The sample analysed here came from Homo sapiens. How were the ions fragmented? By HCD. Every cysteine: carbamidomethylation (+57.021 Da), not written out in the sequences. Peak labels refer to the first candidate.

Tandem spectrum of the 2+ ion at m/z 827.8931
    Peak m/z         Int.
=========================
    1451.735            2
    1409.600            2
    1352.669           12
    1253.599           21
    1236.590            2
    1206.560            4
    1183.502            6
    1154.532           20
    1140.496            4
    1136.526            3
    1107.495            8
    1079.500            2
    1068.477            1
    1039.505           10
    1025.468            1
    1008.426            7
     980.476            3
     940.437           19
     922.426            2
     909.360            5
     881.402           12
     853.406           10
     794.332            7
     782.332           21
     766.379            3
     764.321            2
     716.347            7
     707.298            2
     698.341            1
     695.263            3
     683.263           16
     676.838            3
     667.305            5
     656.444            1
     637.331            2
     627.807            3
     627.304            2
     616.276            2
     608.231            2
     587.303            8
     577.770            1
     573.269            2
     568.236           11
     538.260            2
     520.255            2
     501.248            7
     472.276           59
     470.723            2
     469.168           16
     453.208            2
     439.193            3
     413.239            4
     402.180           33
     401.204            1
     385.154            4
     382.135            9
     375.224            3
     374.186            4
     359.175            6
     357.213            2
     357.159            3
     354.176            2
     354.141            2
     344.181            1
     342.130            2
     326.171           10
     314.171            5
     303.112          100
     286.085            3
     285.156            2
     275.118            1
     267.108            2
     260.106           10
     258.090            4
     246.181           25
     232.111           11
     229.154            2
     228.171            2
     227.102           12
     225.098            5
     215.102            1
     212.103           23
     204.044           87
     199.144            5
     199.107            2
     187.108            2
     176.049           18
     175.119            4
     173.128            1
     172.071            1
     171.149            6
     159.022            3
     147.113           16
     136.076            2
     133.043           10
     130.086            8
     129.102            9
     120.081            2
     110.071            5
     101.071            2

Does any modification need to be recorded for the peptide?
The answer is yes: carbamylation on the N-terminus.

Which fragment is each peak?
y1+ at 147.113, y2+ at 246.181, y3+ at 375.224, y4+ at 472.276, y5+ at 587.303, y6+ at 716.347, y7+ at 853.406, y8+ at 940.437, y8++ at 470.723, y9+ at 1039.505, y9++ at 520.255, y10+ at 1154.532, y10++ at 577.770, y11+ at 1253.599, y11++ at 627.304, y12+ at 1352.669, y12++ at 676.838, y13+ at 1451.735, b1+ at 204.044, b2+ at 303.112, b3+ at 402.180, b4+ at 501.248, b5+ at 616.276, b9+ at 1068.477, b10+ at 1183.502, b12+ at 1409.600, y1-H2O+ at 129.102, y1-NH3+ at 130.086, y2-H2O+ at 228.171, y2-NH3+ at 229.154, y3-H2O+ at 357.213, y6-H2O+ at 698.341, y8-H2O+ at 922.426, y10-H2O+ at 1136.526, a1+ at 176.049, a2+ at 275.118, a3+ at 374.186, int VV-CO at 171.149, int VS at 187.108, int PE-CO at 199.107, int VV at 199.144, int VD at 215.102, int SH at 225.098, int PE at 227.102, int HE at 267.108, int VVD at 314.171, int PEV at 326.171, int EDP at 342.130, int SHE at 354.141, int HED at 382.135, int VDVS at 401.204, int VVVD at 413.239, int DVSH at 439.193, int VSHE at 453.208, int SHED at 469.168, imm(H) at 110.071, imm(C(cam)) at 133.043, y11++ isotope at 627.807

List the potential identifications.
[+43.0058]-CVVVDVSHEDPEVK [99%]

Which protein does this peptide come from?
Immunoglobulin gamma-1 heavy chain (P0DOX5), residues 263 to 276 (not unique: other genes encoding it, 1).

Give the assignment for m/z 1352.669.
m/z 1352.669 is due to y12+, that is, the last 12 residues (VVDVSHEDPEVK), charge 1+.

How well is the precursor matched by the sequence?
A theoretical m/z of 827.8907 puts the error at +2.9 ppm.

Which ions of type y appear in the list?
y1, y2, y3, y4, y5, y6, y7, y8, y9, y10, y11, y12 and y13.